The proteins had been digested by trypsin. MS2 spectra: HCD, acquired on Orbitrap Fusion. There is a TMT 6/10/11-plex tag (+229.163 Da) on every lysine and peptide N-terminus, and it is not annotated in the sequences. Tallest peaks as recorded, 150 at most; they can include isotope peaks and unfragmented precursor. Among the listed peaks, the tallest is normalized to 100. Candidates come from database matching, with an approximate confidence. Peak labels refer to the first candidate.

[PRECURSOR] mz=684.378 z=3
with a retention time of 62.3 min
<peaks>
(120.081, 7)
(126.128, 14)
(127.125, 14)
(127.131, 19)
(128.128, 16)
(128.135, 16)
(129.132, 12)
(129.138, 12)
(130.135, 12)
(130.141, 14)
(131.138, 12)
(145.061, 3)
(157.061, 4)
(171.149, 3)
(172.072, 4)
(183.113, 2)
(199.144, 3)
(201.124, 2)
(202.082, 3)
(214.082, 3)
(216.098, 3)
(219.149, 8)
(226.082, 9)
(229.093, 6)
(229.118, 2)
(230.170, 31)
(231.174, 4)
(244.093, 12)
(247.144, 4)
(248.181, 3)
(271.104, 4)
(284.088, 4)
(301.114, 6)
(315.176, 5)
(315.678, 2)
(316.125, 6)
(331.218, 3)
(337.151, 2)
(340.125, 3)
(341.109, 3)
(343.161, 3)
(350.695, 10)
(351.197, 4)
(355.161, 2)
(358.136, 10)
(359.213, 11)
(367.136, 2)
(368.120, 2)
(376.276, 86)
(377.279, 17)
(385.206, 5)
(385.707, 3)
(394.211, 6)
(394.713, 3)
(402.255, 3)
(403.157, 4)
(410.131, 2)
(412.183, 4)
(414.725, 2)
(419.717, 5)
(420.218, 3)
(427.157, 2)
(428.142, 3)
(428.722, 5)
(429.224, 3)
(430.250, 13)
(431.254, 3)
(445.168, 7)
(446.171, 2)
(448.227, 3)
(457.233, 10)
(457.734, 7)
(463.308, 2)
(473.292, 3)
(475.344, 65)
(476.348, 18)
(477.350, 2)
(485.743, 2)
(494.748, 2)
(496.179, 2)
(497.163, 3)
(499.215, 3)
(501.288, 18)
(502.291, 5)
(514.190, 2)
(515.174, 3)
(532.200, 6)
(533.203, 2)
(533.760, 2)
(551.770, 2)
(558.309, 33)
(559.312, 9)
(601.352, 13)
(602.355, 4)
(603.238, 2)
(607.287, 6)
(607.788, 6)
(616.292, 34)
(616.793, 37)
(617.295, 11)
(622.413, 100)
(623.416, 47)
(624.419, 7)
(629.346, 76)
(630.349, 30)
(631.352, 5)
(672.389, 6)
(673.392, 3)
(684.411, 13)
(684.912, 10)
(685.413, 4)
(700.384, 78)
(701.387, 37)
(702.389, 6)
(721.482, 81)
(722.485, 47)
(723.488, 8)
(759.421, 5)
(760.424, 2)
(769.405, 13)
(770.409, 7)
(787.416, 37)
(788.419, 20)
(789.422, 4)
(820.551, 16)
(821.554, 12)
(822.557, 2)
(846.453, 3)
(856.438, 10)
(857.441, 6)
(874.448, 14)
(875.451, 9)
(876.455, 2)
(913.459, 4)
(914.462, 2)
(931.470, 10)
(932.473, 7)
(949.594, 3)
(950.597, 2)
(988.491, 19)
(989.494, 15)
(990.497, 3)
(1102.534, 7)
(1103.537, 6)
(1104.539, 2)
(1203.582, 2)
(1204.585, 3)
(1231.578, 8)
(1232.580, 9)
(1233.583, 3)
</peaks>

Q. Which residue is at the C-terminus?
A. K = lysine.

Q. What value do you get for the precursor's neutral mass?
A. Applying (m/z − 1.00728) × 3 yields 2050.112 Da.

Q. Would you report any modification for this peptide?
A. None to report.

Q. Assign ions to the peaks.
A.
m/z 376.276: y1 +K
m/z 475.344: y2 +V
m/z 622.413: y3 +F
m/z 721.482: y4 +V
m/z 820.551: y5 +V
m/z 949.594: y6 +E
m/z 359.213: b1 +E
m/z 430.250: b2 +A
m/z 501.288: b3 +A
m/z 558.309: b4 +G
m/z 629.346: b5 +A
m/z 700.384: b6 +A
m/z 787.416: b7 +S
m/z 874.448: b8 +S
m/z 931.470: b9 +G
m/z 988.491: b10 +G
m/z 1102.534: b11 +N
m/z 1231.578: b12 +E
m/z 769.405: b7-H2O
m/z 856.438: b8-H2O
m/z 913.459: b9-H2O
m/z 331.218: a1
m/z 402.255: a2
m/z 473.292: a3
m/z 601.352: a5
m/z 672.389: a6
m/z 759.421: a7
m/z 846.453: a8
m/z 1203.582: a12
m/z 145.061: int SG
m/z 171.149: int VV-CO
m/z 172.072: int GN
m/z 199.144: int VV
m/z 201.124: int EV-CO
m/z 202.082: int SGG
m/z 216.098: int NE-CO
m/z 219.149: int VF-CO
m/z 226.082: int NE-H2O
m/z 229.093: int GGN
m/z 229.118: int EV
m/z 244.093: int NE
m/z 247.144: int VF
m/z 301.114: int GNE
m/z 316.125: int SGGN
m/z 343.161: int NEV
m/z 358.136: int GGNE
m/z 120.081: imm. F
m/z 230.170: whole tag
m/z 126.128: reporter ion
m/z 127.125: reporter ion
m/z 127.131: reporter ion
m/z 128.128: reporter ion
m/z 128.135: reporter ion
m/z 129.132: reporter ion
m/z 129.138: reporter ion
m/z 130.135: reporter ion
m/z 130.141: reporter ion
m/z 131.138: reporter ion
m/z 231.174: whole tag M+1
m/z 377.279: y1 M+1
m/z 431.254: b2 M+1
m/z 476.348: y2 M+1
m/z 477.350: y2 M+2
m/z 502.291: b3 M+1
m/z 559.312: b4 M+1
m/z 602.355: a5 M+1
m/z 623.416: y3 M+1
m/z 624.419: y3 M+2
m/z 630.349: b5 M+1
m/z 631.352: b5 M+2
m/z 673.392: a6 M+1
m/z 701.387: b6 M+1
m/z 702.389: b6 M+2
m/z 722.485: y4 M+1
m/z 723.488: y4 M+2
m/z 760.424: a7 M+1
m/z 770.409: b7-H2O M+1
m/z 788.419: b7 M+1
m/z 789.422: b7 M+2
m/z 821.554: y5 M+1
m/z 822.557: y5 M+2
m/z 857.441: b8-H2O M+1
m/z 875.451: b8 M+1
m/z 876.455: b8 M+2
m/z 914.462: b9-H2O M+1
m/z 932.473: b9 M+1
m/z 950.597: y6 M+1
m/z 989.494: b10 M+1
m/z 990.497: b10 M+2
m/z 1103.537: b11 M+1
m/z 1104.539: b11 M+2
m/z 1204.585: a12 M+1
m/z 1232.580: b12 M+1
m/z 1233.583: b12 M+2

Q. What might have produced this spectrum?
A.
* EAAGAASSGGNEVVFVK: confident, 99%

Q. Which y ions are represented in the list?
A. y1, y2, y3, y4, y5 and y6.

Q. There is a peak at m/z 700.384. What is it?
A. m/z 700.384 is b6: the first 6 residues (EAAGAA), charge 1+.

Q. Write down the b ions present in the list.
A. b1, b2, b3, b4, b5, b6, b7, b8, b9, b10, b11 and b12.